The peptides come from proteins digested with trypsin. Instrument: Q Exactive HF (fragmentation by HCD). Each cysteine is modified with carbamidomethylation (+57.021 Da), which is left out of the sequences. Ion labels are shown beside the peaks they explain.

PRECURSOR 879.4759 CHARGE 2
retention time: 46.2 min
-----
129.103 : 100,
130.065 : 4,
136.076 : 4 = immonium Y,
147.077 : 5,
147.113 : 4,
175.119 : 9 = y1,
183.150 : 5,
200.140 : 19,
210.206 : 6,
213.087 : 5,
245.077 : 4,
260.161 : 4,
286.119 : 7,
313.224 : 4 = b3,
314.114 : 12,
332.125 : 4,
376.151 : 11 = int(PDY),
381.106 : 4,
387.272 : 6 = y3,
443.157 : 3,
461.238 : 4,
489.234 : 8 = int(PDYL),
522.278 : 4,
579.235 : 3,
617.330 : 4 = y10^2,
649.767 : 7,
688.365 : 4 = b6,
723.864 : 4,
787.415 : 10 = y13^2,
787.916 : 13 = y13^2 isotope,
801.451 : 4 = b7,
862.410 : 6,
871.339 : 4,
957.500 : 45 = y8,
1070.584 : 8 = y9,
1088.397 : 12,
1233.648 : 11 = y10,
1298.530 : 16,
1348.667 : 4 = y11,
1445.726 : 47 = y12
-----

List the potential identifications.
LAKPDYLPTEQDVLR [0.99]

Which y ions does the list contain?
y1, y3, y8, y9, y10, y11, y12 and y13.

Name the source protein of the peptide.
Guanine nucleotide-binding protein subunit alpha (LOC116288167, A0A6P8H5S7, Actinia tenebrosa), residues 162 to 176.

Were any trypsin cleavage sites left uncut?
None were missed.

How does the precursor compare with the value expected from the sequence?
Error +0.7 ppm vs. calculated m/z 879.4753.